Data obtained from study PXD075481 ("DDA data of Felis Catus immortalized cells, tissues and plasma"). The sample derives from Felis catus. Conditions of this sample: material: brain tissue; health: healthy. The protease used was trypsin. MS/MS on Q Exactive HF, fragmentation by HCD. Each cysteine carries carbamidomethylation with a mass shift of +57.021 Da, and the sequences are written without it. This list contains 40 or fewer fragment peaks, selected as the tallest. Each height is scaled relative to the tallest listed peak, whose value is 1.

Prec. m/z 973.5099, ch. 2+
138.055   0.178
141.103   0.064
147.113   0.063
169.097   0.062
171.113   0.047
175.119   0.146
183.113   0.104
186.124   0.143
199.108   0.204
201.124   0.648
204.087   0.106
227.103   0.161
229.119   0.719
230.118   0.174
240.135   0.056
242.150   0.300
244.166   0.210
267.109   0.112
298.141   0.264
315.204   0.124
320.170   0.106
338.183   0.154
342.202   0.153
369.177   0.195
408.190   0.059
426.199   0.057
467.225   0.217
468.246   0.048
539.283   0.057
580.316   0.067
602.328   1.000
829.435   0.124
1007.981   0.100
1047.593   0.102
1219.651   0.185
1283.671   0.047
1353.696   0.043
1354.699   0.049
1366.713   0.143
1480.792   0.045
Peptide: SLHELFGDKLCTVASLR (90%)
Elemental formula: C85H140N24O26S
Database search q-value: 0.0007
Protein match: Albumin (ALB, A0ABI7XGQ1)
Location: 89-105
Taxon: Felis catus
Measured neutral mass: 1945.005 Da
Residues the ladder does not order: S1-L2, G7-D8, K9-L16
Peaks accounted for: y1 at 175.119, b2-H2O at 183.113, b2 at 201.124, b3-H2O at 320.170, b3 at 338.183, b4 at 467.225, b5 at 580.316, y9 at 1047.593, y11 at 1219.651, y12 at 1366.713